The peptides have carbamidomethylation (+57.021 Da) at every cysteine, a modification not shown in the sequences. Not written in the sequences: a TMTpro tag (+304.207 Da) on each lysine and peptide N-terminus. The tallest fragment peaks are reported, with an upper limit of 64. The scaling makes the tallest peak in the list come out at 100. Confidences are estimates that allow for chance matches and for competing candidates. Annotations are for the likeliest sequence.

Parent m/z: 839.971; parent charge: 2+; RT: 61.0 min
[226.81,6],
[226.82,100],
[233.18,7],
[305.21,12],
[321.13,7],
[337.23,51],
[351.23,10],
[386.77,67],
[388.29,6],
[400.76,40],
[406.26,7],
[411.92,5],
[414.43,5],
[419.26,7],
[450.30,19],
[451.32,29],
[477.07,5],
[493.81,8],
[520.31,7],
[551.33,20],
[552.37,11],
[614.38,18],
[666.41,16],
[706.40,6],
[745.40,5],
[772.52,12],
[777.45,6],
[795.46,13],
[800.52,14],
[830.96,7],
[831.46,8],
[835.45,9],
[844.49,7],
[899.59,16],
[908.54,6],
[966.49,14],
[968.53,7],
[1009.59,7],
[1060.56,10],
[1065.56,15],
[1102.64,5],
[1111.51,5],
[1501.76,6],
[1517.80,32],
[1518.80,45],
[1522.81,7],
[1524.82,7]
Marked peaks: y1 +K at 451.32; y2 +Y at 614.38; y4 +MV at 844.49; y6 +SQ(deam) at 1060.56; b1 +N at 419.26; b2 +T at 520.31; b4 +VS at 706.40; b5 +Q(deam) at 835.45; b6 +M at 966.49; b7 +V at 1065.56; p-H2O(2+) at 830.96; p-NH3(2+) at 831.46; whole tag at 305.21
Putative peptide: NTVSQ(deam)MVYK
Est. probability: 0.99
Formula: C62[13C]14H125N13[15N]4O22S; Intensity explained: 20%; Bonds covered: 8 of 8; Order taken from the database: none

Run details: Protein digestion was performed with trypsin. The peptides were measured on Orbitrap Fusion Lumos.